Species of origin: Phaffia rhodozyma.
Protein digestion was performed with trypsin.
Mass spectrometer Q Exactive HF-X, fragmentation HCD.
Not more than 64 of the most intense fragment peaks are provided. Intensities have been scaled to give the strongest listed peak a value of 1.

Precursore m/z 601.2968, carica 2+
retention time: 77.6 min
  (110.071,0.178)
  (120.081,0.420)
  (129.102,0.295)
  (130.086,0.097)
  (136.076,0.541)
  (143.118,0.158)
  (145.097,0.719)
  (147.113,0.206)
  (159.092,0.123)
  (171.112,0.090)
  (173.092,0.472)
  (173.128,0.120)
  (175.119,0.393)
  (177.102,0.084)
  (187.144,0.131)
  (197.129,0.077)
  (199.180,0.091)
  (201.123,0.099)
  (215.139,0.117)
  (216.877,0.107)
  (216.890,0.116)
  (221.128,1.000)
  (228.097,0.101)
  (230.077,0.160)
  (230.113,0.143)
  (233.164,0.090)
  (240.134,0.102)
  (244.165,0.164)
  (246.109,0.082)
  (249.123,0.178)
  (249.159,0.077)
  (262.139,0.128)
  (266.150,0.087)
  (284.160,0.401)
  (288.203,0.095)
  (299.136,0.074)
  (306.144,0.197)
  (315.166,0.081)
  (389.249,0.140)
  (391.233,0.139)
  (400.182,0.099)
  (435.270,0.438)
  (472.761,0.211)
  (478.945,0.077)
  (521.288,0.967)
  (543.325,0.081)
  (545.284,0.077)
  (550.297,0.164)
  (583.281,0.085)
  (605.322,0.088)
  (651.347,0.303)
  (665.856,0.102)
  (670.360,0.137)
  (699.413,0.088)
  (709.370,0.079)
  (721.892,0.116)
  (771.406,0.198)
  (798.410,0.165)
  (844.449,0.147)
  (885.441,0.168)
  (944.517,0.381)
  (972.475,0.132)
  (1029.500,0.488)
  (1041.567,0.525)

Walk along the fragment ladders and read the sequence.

With a charge of 2+, the precursor at m/z 601.2968 amounts to 1200.579 Da as a neutral molecule.

y ions, from the C-terminus, starting at water plus a proton (19.018):
y1 175.119: +156.101 = R
y2 288.203: +113.084 = L/I
y3 435.270: +147.067 = F
y4 550.297: +115.027 = possibly D
y5 651.347: +101.050 = T
y6 798.410: +147.063 = F
y7 885.441: +87.031 = S
y8 972.475: +87.034 = S
y9 1029.500: +57.025 = G
What remains between the final y ion and the whole peptide (MH+)? 172.09 = a gap that may be A + T (this step gives no order)

Series: b; read from: N-terminus; start: a proton (1.007):
b2 173.092: +172.085 = a gap that may be A + T (this step gives no order)
b3 230.113: +57.021 = G

The steps fix <172.085>GSSFT<115.027>FLR, where a mass stands for residues that they leave open. L is written for L/I.

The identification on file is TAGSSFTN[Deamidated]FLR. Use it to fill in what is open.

TA accounts for the 172.085 gap (calc. 172.085).
N[Deamidated] accounts for the 115.027 gap (calc. 115.027).
Its calculated mass is 1200.578 Da, and the precursor gives 1200.579.

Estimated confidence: confident
Peak identities:
175.119: y1
288.203: y2
435.270: y3
550.297: y4
651.347: y5
798.410: y6
885.441: y7
972.475: y8
1029.500: y9
173.092: b2
230.113: b3
299.136: b4-H2O
145.097: a2
120.081: Imm-F